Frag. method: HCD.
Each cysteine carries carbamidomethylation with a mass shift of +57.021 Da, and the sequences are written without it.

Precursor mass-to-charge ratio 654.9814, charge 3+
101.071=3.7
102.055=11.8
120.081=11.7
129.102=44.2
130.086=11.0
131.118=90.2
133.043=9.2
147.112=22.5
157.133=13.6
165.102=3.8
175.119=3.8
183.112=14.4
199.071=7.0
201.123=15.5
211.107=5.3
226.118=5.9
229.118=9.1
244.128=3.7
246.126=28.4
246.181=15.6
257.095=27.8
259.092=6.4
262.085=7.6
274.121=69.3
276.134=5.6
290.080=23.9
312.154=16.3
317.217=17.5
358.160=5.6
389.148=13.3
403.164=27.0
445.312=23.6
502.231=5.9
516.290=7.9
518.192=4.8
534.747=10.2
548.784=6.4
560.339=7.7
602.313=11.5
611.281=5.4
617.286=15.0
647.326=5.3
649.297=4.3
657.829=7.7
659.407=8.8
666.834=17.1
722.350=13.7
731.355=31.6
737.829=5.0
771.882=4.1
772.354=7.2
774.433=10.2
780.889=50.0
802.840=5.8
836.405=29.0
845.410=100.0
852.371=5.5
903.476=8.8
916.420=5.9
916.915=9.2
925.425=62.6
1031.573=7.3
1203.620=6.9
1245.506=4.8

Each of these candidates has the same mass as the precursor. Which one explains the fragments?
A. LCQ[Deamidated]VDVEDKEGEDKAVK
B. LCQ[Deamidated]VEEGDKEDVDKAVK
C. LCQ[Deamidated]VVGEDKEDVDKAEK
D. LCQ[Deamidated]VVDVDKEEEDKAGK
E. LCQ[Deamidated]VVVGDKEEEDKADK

B
For the b and y ions, the match counts are 12 for A, 20 for B, 8 for C, 9 for D and 8 for E.

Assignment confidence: 99%
Labelled peaks: Imm-E at 102.055; y1-18 at 129.102; y1-17 at 130.086; Imm-C(cam) at 133.043; y1 at 147.112; internal Q[Deamidated]V-28 at 201.123; internal Q[Deamidated]V at 229.118; internal DK at 244.128; a2 at 246.126; y2 at 246.181; internal EE at 259.092; internal CQ[Deamidated]-28 at 262.085; b2 at 274.121; internal CQ[Deamidated] at 290.080; y3 at 317.217; internal Q[Deamidated]VE at 358.160; internal CQ[Deamidated]V at 389.148; b3 at 403.164; y4 at 445.312; b4 at 502.231; y9^2+ at 516.290; internal CQ[Deamidated]VE at 518.192; y5 at 560.339; y11^2+ at 602.313; y16^3+ at 617.286; y12-18^2+ at 657.829; y6 at 659.407; y12^2+ at 666.834; y13-18^2+ at 722.350; y13^2+ at 731.355; y14-18^2+ at 771.882; y7 at 774.433; y14^2+ at 780.889; y15-18^2+ at 836.405; y15^2+ at 845.410; y8 at 903.476; y16-18^2+ at 916.420; y16-17^2+ at 916.915; y16^2+ at 925.425; y9 at 1031.573; y11 at 1203.620